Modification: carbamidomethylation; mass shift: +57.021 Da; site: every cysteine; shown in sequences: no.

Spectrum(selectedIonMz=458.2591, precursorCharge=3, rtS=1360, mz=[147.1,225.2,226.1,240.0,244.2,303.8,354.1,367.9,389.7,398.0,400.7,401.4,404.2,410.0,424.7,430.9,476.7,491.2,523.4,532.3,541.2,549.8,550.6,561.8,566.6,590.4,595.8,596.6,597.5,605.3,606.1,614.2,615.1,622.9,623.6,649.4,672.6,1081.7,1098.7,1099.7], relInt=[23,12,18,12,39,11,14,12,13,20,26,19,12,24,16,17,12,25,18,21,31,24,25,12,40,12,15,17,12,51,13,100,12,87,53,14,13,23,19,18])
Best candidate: KIRPQTSASEKQ
Chance of being right: 0.99
Other possibilities: none
Modifications: none | Elemental formula: C57H101N19O20 | Calculated mass: 1371.7470 Da | Precursor mass error: +6.1 ppm | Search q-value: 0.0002 | Protein match: Peroxiredoxin-like 2A (PRXL2A, Q3ZBK2) | Protein positions: 207-218 | Protein's organism: Bos taurus | Residues the ladder does not order: R3-T6, S7-A8
What each peak is: 147.1 [y1] | 404.2 [y3] | 491.2 [y4] | 649.4 [y6] | 566.6 [y10++] | 622.9 [y11++] | 1098.7 [b10] | 549.8 [b10++] | 614.2 [b11++] | 430.9 [y8-H2O++] | 225.2 [b2-NH3] | 541.2 [b10-H2O++]

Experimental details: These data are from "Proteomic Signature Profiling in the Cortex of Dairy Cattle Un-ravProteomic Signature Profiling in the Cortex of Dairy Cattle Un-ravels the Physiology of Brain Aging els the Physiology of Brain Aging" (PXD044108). Material from Bos taurus was analysed. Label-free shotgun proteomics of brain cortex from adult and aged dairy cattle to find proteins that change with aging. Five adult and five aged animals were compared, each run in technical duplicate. Recorded for this sample: material: brain cortex; health: healthy; treatment: adult (7-12 years). The proteins underwent trypsin digestion. The instrument in this experiment was LTQ Orbitrap; ions were fragmented by CID. Fragment tolerance: 0.5 m/z.